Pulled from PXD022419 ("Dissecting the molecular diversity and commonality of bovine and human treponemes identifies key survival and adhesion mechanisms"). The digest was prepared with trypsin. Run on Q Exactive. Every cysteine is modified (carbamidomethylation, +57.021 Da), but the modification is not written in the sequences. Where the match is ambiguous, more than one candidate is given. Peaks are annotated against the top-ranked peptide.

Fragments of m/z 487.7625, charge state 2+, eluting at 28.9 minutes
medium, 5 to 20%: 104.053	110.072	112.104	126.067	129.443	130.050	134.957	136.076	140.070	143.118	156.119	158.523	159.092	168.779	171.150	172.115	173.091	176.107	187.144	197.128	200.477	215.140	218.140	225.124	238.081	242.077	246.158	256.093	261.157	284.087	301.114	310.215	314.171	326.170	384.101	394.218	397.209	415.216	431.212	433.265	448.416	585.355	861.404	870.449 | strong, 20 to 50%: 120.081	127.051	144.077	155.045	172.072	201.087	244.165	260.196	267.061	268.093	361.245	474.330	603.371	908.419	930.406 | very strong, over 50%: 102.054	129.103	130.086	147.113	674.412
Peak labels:
- 147.113: y1
- 260.196: y2
- 361.245: y3
- 474.330: y4
- 603.371: y5
- 674.412: y6
- 172.072: b2
- 301.114: b3
- 129.103: y1-H2O
- 130.086: y1-NH3
- 155.045: b2-NH3
- 284.087: b3-NH3
- 144.077: a2
- 314.171: int. AEL
- 415.216: int. AELT
- 102.054: imm(E)
Rank 1: NGEAELTLK
Estimated probability: 0.99
Modifications: none
Chemical formula: C41H71N11O16
Share of listed intensity explained: 51%
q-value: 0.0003
From protein: Biotin carboxyl carrier protein of acetyl-CoA carboxylase (accB, S6A4K0)
Precursor neutral mass: 973.510 Da
Order not fixed by the main ion series: N1-G2